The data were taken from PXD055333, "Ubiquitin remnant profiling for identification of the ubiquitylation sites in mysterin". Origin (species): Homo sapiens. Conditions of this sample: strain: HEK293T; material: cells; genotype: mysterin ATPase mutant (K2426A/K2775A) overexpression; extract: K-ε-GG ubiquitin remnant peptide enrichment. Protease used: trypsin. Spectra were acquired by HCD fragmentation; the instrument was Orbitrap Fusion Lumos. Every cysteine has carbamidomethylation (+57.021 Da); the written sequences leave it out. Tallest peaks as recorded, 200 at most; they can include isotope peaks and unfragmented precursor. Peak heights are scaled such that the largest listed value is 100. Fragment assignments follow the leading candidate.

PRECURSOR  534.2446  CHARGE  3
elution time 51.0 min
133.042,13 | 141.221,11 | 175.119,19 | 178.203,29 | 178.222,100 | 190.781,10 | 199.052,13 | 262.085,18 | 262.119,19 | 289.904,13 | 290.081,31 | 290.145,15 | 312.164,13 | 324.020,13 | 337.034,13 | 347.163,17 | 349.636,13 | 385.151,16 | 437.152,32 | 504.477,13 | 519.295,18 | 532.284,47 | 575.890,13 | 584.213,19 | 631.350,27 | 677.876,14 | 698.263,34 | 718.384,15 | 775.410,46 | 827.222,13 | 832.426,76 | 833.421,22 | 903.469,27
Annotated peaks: [(175.119, "y_1 +R"), (290.145, "y_2 +D"), (532.284, "y_3 +K(gg)"), (631.350, "y_4 +V"), (718.384, "y_5 +S"), (775.410, "y_6 +G"), (832.426, "y_7 +G"), (903.469, "y_8 +A"), (290.081, "b_2 +CE"), (437.152, "b_3 +F"), (584.213, "b_4 +F"), (698.263, "b_5 +N"), (133.042, "a_1"), (262.085, "a_2"), (262.119, "int. FN")]
Peptide: CEFFNAGGSVK(gg)DR, 99%
Mods: a diglycine remnant of ubiquitin on K11
Elemental formula: C67H101N21O23S
Monoisotopic mass: 1599.7100 Da
Precursor error: +1.2 ppm
Intensity explained: 55%
Protein match: Cystathionine beta-synthase (CBS, P35520)
Residues: 109-121
Precursor neutral mass: 1599.712 Da